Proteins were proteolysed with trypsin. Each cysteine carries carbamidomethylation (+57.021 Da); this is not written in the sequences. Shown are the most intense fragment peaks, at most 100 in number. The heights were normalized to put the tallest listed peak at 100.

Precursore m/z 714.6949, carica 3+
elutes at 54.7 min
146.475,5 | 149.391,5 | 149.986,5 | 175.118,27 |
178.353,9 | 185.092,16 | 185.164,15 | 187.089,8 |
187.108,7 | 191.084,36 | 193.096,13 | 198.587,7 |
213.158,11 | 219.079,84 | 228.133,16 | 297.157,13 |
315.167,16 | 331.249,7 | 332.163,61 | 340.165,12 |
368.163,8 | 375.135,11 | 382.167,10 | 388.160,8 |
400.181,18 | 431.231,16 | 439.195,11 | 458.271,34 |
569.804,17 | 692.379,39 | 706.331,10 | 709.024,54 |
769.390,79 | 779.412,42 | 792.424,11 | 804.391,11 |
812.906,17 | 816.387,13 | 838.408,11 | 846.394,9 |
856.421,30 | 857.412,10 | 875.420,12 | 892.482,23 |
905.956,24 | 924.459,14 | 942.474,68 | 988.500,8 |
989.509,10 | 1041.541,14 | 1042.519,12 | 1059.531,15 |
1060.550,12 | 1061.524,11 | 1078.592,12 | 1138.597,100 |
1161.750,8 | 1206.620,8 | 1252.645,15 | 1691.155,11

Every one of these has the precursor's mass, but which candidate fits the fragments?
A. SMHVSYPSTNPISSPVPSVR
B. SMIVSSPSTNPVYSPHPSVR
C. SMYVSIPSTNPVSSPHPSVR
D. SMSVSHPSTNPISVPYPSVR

Candidate B.

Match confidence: 99%
Assignments: y1 (175.118) | SP internal (185.092) | IV-CO internal (185.164) | VS internal (187.108) | a2 (191.084) | IV internal (213.158) | b2 (219.079) | b3 (332.163) | PSTN internal (400.181) | b4 (431.231) | y4 (458.271) | y10++ (569.804) | y6 (692.379) | y14++ (769.390) | y7 (779.412) | y15-NH3++ (804.391) | y15++ (812.906) | y16++ (856.421) | y17++ (905.956) | y8-H2O (924.459) | y8 (942.474) | y9 (1041.541) | y10 (1138.597) | y11 (1252.645)